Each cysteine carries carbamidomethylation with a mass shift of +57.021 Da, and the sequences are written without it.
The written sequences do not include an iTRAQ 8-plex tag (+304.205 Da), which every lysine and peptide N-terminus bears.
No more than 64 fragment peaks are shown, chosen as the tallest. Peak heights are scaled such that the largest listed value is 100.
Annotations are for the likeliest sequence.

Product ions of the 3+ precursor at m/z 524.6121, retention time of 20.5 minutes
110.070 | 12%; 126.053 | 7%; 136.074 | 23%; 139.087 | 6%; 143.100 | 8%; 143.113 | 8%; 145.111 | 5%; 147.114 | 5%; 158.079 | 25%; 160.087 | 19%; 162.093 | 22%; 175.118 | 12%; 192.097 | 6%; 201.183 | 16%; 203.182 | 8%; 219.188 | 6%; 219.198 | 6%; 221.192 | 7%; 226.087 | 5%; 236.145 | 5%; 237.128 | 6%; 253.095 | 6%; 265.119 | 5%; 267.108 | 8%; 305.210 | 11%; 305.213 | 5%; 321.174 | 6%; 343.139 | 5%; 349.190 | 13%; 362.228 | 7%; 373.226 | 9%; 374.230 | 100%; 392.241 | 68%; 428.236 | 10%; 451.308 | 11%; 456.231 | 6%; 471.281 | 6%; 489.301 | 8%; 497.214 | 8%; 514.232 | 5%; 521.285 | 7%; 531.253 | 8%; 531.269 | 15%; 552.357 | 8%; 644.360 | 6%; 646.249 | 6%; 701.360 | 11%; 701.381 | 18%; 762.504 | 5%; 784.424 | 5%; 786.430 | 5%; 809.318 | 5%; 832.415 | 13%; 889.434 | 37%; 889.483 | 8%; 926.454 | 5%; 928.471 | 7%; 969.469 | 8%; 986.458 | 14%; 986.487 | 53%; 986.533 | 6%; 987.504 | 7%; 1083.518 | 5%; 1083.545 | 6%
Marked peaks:
* 175.118 = y1+ +R
* 531.269 = y4+ +NQN
* 701.360 = y6+ +GL
* 832.415 = y7+ +M
* 889.434 = y8+ +G
* 986.487 = y9+ +P
* 1083.545 = y10+ +P
* 392.241 = b1+ +S
* 489.301 = b2+ +P
* 928.471 = b7+
* 514.232 = y4-NH3+
* 969.469 = y9-NH3+
* 471.281 = b2-H2O+
* 349.190 = int(PPPG)
* 456.231 = int(PGMGL)
* 305.213 = whole tag
Ranking:
1. SPPPGMGLNQNR (99%)
Precursor mass error: -3.0 ppm | Precursor neutral mass: 1570.814 Da | Residues the ladder does not order: N9-N11

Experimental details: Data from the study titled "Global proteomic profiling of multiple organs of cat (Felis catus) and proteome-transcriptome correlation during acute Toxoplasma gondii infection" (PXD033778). Sampled organism(s): Felis catus. Digestion was done with trypsin. Acquired on TripleTOF 5600.